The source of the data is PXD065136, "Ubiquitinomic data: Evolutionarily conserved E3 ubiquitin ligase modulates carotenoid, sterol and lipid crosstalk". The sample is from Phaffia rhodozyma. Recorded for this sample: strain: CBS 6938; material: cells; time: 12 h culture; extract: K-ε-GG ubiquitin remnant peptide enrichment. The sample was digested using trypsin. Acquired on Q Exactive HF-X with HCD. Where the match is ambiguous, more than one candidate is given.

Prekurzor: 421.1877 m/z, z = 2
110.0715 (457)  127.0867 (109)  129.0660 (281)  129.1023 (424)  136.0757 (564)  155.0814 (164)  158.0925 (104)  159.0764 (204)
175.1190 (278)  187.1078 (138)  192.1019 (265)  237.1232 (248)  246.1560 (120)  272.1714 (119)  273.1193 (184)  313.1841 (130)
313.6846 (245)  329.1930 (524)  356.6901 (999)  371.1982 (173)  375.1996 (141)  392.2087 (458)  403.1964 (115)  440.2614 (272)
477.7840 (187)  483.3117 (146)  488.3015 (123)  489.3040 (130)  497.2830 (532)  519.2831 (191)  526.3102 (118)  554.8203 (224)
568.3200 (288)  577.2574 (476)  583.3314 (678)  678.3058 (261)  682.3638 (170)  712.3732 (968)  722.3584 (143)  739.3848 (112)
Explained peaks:
mz,ion
175.12,y1
246.16,y2
375.20,y3
577.26,y5
678.31,y6
158.09,y1-NH3
237.12,a2
136.08,imm. Y
Peptide call: YTSDEAR
Posterior probability: 0.99
Modifications: none | Elemental formula: C34H52N10O15 | Matched intensity: 19% | Protein's organism: Phaffia rhodozyma | Stretches of unproven order: S3-D4